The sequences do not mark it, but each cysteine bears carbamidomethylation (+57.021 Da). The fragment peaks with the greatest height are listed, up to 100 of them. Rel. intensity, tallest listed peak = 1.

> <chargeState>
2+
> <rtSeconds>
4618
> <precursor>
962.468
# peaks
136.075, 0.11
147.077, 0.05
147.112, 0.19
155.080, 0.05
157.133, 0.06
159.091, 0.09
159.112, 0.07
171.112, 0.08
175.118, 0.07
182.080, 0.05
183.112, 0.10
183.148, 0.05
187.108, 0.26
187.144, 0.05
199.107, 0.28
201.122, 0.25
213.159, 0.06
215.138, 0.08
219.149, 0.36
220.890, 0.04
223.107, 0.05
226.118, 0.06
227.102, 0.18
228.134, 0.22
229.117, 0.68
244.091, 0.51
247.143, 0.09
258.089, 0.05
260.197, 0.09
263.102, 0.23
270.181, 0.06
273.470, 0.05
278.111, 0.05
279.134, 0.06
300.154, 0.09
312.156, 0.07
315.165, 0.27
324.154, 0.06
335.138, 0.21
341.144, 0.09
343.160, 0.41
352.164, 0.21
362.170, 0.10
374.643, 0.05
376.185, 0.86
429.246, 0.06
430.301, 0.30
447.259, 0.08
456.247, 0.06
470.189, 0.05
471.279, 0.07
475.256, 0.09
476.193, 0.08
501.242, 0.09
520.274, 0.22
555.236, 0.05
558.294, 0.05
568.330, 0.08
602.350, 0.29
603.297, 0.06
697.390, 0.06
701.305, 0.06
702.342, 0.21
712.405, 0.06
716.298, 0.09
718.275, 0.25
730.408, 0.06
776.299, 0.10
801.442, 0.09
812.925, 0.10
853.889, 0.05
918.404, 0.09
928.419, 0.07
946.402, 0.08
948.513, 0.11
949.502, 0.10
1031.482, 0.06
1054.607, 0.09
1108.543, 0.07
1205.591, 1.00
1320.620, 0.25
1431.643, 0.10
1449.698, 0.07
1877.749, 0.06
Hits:
* LDFVQDPCFAQGDGLIK as its M+1 isotope: 90%
Modified residues: only the fixed ones
Monoisotopic mass: 1921.9244 Da
Intensity explained: 44%
Backbone bonds with an ion: 13 of 16
Matched peaks:
y1: 147.112
a2: 201.122
b2: 229.117
y2: 260.197
QDP internal: 341.144
VQD internal: 343.160
DFV internal: 362.170
b3: 376.185
y4: 430.301
a4: 447.259
b4: 475.256
PCFA internal: 476.193
y6: 602.350
y11²⁺: 603.297
y7: 730.408
y8: 801.442
y9: 948.513
y10: 1108.543
y11: 1205.591
y12: 1320.620
y13-NH3: 1431.643

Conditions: Taxonomy: Homo sapiens. The sample: clinical group: rheumatoid arthritis; material: CD14+ monocytes; treatment: tocilizumab; time: 4 months; method: LC-MS/MS Q Exactive. Fragmented using HCD.